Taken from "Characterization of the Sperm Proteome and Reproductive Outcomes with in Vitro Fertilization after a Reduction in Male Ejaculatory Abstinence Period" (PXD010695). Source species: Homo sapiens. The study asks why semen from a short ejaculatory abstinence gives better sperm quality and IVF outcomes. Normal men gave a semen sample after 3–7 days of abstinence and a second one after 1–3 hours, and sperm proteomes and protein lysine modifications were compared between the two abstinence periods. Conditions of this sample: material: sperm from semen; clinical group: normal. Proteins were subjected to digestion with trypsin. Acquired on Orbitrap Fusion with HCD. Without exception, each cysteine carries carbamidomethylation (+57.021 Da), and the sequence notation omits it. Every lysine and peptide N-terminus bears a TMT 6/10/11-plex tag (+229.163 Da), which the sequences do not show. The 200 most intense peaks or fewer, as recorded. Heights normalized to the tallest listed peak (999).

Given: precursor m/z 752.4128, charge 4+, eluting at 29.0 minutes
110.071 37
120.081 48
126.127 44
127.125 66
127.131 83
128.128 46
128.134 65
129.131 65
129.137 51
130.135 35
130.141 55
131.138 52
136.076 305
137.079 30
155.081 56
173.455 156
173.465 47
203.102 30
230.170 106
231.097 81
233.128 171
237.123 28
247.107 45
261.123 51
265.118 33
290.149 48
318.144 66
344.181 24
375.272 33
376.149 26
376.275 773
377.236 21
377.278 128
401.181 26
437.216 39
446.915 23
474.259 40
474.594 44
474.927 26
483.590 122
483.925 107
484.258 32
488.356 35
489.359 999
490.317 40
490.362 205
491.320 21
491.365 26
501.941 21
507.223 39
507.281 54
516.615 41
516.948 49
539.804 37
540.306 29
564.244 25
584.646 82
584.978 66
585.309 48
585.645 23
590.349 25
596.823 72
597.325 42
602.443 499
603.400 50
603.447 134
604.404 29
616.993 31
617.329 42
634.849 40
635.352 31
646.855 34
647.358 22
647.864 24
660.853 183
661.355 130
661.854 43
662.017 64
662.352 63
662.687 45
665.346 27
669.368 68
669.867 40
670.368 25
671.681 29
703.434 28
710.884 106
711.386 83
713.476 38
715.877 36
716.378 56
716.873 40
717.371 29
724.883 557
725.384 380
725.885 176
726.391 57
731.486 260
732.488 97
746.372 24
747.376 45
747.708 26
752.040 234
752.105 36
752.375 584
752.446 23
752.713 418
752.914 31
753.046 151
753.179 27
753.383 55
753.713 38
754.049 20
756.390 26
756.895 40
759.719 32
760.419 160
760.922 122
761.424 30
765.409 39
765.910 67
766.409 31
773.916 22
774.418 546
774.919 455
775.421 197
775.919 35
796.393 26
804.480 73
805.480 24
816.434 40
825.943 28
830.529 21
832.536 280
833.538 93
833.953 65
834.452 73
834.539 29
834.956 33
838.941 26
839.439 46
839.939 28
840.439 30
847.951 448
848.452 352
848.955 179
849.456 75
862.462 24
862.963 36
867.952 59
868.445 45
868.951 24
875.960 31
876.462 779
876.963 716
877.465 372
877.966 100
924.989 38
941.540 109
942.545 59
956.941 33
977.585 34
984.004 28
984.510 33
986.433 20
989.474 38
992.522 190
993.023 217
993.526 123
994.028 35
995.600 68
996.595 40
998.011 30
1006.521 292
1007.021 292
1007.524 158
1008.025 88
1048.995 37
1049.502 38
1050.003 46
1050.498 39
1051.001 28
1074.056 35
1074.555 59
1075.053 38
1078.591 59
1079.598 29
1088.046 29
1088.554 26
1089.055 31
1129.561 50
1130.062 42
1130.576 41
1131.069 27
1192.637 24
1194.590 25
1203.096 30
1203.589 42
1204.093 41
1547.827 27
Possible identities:
* FVNLTHHNQQVFGPYYTEILK: 99%
Monoisotopic mass: 3005.6169 Da
Precursor mass error: +1.7 ppm
Bond coverage: 19 of 20
Protein's organism: Homo sapiens
Interpreted peaks: 376.275: y1 +K, 489.359: y2 +L, 602.443: y3 +I, 731.486: y4 +E, 832.536: y5 +T, 995.600: y6 +Y, 377.236: b1 +F, 590.349: b3 +VN, 703.434: b4 +L, 804.480: b5 +T, 941.540: b6 +H, 1078.591: b7 +H, 539.804: b7 2+, 1192.637: b8 +N, 596.823: b8 2+, 660.853: b9 2+ +Q, 724.883: b10 2+ +Q, 483.590: b10 3+, 1547.827: b11 +V, 774.418: b11 2+, 516.615: b11 3+, 847.951: b12 2+ +F, 876.462: b13 2+ +G, 584.646: b13 3+, 924.989: b14 2+ +P, 616.993: b14 3+, 1006.521: b15 2+ +Y, 1088.046: b16 2+ +Y, 1203.096: b18 2+ +TE, 713.476: y4-H2O, 977.585: y6-H2O, 715.877: b10-H2O 2+, 765.409: b11-H2O 2+, 765.910: b11-NH3 2+, 838.941: b12-H2O 2+, 839.439: b12-NH3 2+, 867.952: b13-NH3 2+, 998.011: b15-NH3 2+, 1129.561: b17-H2O 2+, 1194.590: b18-NH3 2+, 155.081: GP internal, 203.102: TE-CO internal, 231.097: TE internal, 233.128: PY-CO internal, 237.123: YT-CO internal, 247.107: YT-H2O internal, 261.123: PY internal, 265.118: YT internal, 318.144: GPY internal, 344.181: TEI internal, 110.071: imm(H), 120.081: imm(F), 136.076: imm(Y), 230.170: intact tag, 126.127: reporter, 127.125: reporter, 127.131: reporter, 128.128: reporter, 128.134: reporter, 129.131: reporter, 129.137: reporter, 130.135: reporter, 130.141: reporter, 131.138: reporter, 137.079: imm(Y) isotope, 377.278: y1 isotope, 483.925: b10 3+ isotope, 484.258: b10 3+ 2nd isotope, 490.362: y2 isotope, 491.365: y2 2nd isotope, 516.948: b11 3+ isotope, 540.306: b7 2+ isotope, 584.978: b13 3+ isotope, 585.309: b13 3+ 2nd isotope, 585.645: b13 3+ 3rd isotope, 597.325: b8 2+ isotope, 603.447: y3 isotope, 617.329: b14 3+ isotope, 661.355: b9 2+ isotope, 661.854: b9 2+ 2nd isotope, 662.352: b9 2+ 3rd isotope, 716.378: b10-H2O 2+ isotope, 725.384: b10 2+ isotope, 725.885: b10 2+ 2nd isotope, 726.391: b10 2+ 3rd isotope, 732.488: y4 isotope, 766.409: b11-NH3 2+ isotope, 774.919: b11 2+ isotope, 775.421: b11 2+ 2nd isotope, 775.919: b11 2+ 3rd isotope, 805.480: b5 isotope, 833.538: y5 isotope, 834.539: y5 2nd isotope, 839.939: b12-NH3 2+ isotope, 840.439: b12-NH3 2+ 2nd isotope, 848.452: b12 2+ isotope, 848.955: b12 2+ 2nd isotope, 849.456: b12 2+ 3rd isotope, 876.963: b13 2+ isotope, 877.465: b13 2+ 2nd isotope, 877.966: b13 2+ 3rd isotope, 942.545: b6 isotope, 996.595: y6 isotope, 1007.021: b15 2+ isotope, 1007.524: b15 2+ 2nd isotope, 1008.025: b15 2+ 3rd isotope, 1079.598: b7 isotope, 1088.554: b16 2+ isotope, 1089.055: b16 2+ 2nd isotope, 1130.062: b17-H2O 2+ isotope, 1203.589: b18 2+ isotope, 1204.093: b18 2+ 2nd isotope